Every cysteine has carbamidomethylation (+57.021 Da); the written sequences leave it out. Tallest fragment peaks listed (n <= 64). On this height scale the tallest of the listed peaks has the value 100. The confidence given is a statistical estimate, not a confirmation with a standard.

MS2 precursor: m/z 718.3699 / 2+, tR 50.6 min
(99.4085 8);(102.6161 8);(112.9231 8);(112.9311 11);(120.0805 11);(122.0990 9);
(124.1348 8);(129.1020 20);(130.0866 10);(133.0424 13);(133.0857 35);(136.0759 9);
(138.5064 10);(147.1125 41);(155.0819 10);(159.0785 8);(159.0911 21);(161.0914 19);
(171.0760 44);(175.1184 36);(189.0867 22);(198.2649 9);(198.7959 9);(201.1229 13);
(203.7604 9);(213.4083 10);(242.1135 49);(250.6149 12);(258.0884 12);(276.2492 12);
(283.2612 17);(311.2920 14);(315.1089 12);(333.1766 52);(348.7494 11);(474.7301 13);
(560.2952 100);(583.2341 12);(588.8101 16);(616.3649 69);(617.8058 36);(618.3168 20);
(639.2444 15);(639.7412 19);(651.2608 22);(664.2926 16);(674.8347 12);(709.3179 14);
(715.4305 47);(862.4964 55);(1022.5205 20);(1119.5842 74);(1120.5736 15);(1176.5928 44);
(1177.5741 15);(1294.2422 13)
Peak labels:
m/z 147.11: y1
m/z 333.18: y3
m/z 616.36: y6
m/z 715.43: y7
m/z 862.50: y8
m/z 1022.52: y9
m/z 1119.58: y10
m/z 560.30: y10 2+
m/z 1176.59: y11
m/z 588.81: y11 2+
m/z 189.09: b2
m/z 129.10: y1-H2O
m/z 130.09: y1-NH3
m/z 171.08: b2-H2O
m/z 242.11: b3-H2O
m/z 161.09: a2
m/z 155.08: internal GP
m/z 258.09: internal PC
m/z 315.11: internal GPC
m/z 120.08: immonium F
m/z 133.04: immonium C(cam)
Best candidate: TSAGPCFVGLLGEK
ID confidence: high, 99%
PTMs: only the fixed ones | Molecular formula: C63H102N16O20S | Monoisotopic mass: 1434.7177 Da | Precursor error: +5.3 ppm | Protein: NACHT and WD repeat domain-containing protein 2 (Nwd2, Q6P5U7) | Species: Mus musculus | Observed mass: 1434.725 Da | Order taken from the database: T1-S2, G9-L11, G12-E13

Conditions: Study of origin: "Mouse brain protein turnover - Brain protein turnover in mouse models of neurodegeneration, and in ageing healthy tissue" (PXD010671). Organism(s): Mus musculus. Sample conditions: medium: heavy lysine (13C6-lysine) diet. The protein sample was treated with trypsin for digestion. Data were collected with HCD fragmentation on Q Exactive.